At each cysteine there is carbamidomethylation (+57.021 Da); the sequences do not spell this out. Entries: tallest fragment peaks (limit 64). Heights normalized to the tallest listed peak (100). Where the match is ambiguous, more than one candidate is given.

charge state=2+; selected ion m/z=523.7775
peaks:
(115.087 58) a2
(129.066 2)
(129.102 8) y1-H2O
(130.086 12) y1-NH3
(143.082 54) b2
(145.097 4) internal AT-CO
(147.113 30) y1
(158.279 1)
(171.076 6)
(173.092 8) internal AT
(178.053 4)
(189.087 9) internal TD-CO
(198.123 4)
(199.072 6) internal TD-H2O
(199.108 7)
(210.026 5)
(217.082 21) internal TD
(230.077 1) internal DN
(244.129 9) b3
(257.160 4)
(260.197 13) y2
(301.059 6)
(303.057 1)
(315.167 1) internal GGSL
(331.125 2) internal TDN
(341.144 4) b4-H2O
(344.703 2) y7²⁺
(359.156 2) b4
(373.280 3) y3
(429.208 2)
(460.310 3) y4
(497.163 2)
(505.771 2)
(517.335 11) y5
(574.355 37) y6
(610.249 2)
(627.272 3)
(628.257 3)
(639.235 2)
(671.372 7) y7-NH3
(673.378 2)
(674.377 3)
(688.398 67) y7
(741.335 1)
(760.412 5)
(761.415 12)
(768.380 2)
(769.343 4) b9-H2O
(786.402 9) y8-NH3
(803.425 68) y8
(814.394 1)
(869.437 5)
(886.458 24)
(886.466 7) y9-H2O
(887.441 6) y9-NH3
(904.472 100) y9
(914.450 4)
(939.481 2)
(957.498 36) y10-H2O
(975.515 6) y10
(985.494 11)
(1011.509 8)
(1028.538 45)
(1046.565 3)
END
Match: AATDNGGSLIK, probability 99%
Mods: none
Elemental formula: C43H75N13O17
Theoretical neutral mass: 1045.5404 Da
Error: +0.1 ppm
Precursor neutral mass: 1045.540 Da

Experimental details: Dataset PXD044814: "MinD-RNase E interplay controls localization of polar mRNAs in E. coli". Derived from Escherichia coli. Experimental condition: strain: chi1488 (minicell-producing); material: minicells (cell poles); extract: anti-GFP pull-down of MS2-GFP-bound RNA, on-bead tryptic digest. Protease: trypsin. Analysis was carried out on Q Exactive Plus. Fragments with a clear isotope pattern were recalculated as singly charged ions.